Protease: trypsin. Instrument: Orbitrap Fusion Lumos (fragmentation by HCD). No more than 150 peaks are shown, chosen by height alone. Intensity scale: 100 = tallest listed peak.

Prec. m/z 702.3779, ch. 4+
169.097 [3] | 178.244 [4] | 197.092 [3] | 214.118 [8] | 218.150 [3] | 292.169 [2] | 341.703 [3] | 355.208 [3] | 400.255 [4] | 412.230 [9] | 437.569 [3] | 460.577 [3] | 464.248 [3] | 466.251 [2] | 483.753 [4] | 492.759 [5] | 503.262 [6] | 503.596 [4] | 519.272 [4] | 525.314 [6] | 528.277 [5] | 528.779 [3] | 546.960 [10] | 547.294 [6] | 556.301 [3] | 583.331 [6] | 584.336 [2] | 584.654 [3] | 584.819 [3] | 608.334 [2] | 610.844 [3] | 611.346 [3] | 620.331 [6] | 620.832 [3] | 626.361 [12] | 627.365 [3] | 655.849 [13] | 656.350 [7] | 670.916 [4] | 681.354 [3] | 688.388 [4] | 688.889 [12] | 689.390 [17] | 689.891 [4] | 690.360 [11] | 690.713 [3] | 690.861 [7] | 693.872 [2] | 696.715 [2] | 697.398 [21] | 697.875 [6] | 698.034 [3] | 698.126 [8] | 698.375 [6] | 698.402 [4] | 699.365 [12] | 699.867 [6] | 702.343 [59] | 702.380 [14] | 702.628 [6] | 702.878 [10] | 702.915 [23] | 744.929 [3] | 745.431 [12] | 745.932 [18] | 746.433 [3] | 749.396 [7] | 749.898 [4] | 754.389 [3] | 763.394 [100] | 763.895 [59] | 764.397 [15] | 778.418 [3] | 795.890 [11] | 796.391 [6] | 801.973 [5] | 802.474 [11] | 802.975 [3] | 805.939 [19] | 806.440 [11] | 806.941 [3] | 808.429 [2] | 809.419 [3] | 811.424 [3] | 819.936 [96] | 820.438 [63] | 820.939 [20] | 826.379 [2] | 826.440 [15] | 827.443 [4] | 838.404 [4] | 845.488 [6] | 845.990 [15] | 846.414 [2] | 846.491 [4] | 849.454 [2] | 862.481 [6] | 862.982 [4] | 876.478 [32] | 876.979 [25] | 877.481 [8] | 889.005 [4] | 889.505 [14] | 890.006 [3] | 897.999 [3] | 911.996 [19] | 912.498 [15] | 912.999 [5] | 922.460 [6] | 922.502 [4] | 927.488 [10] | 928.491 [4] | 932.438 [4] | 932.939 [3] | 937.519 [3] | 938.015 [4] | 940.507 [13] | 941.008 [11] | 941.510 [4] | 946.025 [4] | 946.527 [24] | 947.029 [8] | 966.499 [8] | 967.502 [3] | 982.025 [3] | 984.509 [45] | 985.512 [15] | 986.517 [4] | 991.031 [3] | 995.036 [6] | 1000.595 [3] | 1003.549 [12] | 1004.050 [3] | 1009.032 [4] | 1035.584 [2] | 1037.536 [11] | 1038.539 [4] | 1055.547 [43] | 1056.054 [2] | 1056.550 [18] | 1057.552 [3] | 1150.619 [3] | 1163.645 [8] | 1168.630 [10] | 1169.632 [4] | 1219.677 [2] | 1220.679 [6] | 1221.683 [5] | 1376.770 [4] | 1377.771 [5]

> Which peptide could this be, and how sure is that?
{"RLGGQAVGTRDQASQLLAGTEATLGHAK": "99%"}

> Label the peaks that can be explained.
y2 at 218.150 | y3 at 355.208 | y4 at 412.230 | y5 at 525.314 | y6 at 626.361 | y7 at 697.398 | y8 at 826.440 | y9 at 927.488 | y9++ at 464.248 | y10 at 984.509 | y10++ at 492.759 | y11 at 1055.547 | y11++ at 528.277 | y12 at 1168.630 | y12++ at 584.819 | y24+++ at 808.429 | b6 at 583.331 | b6++ at 292.169 | b7++ at 341.703 | b11++ at 556.301 | b12++ at 620.331 | b13++ at 655.849 | b13+++ at 437.569 | b14++ at 699.365 | b15++ at 763.394 | b16++ at 819.936 | b16+++ at 546.960 | b17++ at 876.478 | b17+++ at 584.654 | b18++ at 911.996 | b18+++ at 608.334 | b19++ at 940.507 | b20++ at 991.031 | y8-NH3 at 809.419 | y10-H2O at 966.499 | y10-H2O++ at 483.753 | y11-H2O at 1037.536 | y11-H2O++ at 519.272 | y12-H2O at 1150.619 | b14-H2O++ at 690.360 | b15-H2O++ at 754.389 | b16-NH3++ at 811.424 | b20-H2O++ at 982.025 | prec-H2O++++ at 697.875 | prec-NH3++++ at 698.126 | prec++++ at 702.380 | y11++ M+1 at 528.779 | b16+++ M+1 at 547.294 | b6 M+1 at 584.336 | b12++ M+1 at 620.832 | y6 M+1 at 627.365 | b13++ M+1 at 656.350 | b14-H2O++ M+1 at 690.861 | prec-NH3++++ M+1 at 698.375 | b14++ M+1 at 699.867 | prec++++ M+1 at 702.628 | prec++++ M+2 at 702.878 | b15++ M+1 at 763.895 | b15++ M+2 at 764.397 | b16++ M+1 at 820.438 | b16++ M+2 at 820.939 | y8 M+1 at 827.443 | b17++ M+1 at 876.979 | b17++ M+2 at 877.481 | b18++ M+1 at 912.498 | b18++ M+2 at 912.999 | y9 M+1 at 928.491 | b19++ M+1 at 941.008 | b19++ M+2 at 941.510 | y10-H2O M+1 at 967.502 | y10 M+1 at 985.512 | y10 M+2 at 986.517 | y11-H2O M+1 at 1038.539 | y11 M+1 at 1056.550 | y11 M+2 at 1057.552 | y12 M+1 at 1169.632